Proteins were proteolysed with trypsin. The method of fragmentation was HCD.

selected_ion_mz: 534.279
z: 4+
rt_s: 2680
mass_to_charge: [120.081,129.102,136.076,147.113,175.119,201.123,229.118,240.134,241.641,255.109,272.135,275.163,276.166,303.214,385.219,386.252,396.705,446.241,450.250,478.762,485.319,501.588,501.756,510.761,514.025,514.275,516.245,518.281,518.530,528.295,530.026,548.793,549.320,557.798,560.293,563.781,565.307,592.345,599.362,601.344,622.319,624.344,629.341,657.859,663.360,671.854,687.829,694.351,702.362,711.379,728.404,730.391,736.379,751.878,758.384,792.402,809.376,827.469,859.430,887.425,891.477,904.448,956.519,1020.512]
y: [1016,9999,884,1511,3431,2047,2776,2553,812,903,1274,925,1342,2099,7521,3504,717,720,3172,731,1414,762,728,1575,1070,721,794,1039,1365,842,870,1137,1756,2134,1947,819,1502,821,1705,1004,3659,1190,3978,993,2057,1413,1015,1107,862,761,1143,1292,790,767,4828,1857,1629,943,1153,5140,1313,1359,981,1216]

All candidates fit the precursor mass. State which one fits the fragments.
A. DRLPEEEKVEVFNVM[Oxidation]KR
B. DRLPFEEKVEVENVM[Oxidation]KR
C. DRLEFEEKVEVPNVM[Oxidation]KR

B
Matched b and y ion counts: 11 for A, 24 for B and 9 for C.

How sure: very high, 99%
Peak identities:
120.08,immonium F
175.12,y1
201.12,internal VE-CO
229.12,internal VE
241.64,b4++
255.11,b2-NH3
272.14,b2
275.16,y4++
303.21,y2
385.22,b3
386.25,y3-CH4SO
396.71,y6++
446.24,y7++
450.25,y3
478.76,y8-CH4SO++
485.32,y4-CH4SO
501.76,y8-H2O++
510.76,y8++
518.28,p-CH4SO++++
518.53,p-CH4SO++++ iso1
528.30,y9-CH4SO++
530.03,p-NH3++++
548.79,b9-H2O++
549.32,y4
557.80,b9++
560.29,y9++
592.35,y10-CH4SO++
599.36,y5-CH4SO
601.34,a5
622.32,b10++
624.34,y10++
629.34,b5
663.36,y5
671.85,b11++
728.40,y6-CH4SO
730.39,a6
736.38,b12++
758.38,b6
792.40,y6
827.47,y7-CH4SO
859.43,a7
887.43,b7
891.48,y7
956.52,y8-CH4SO
1020.51,y8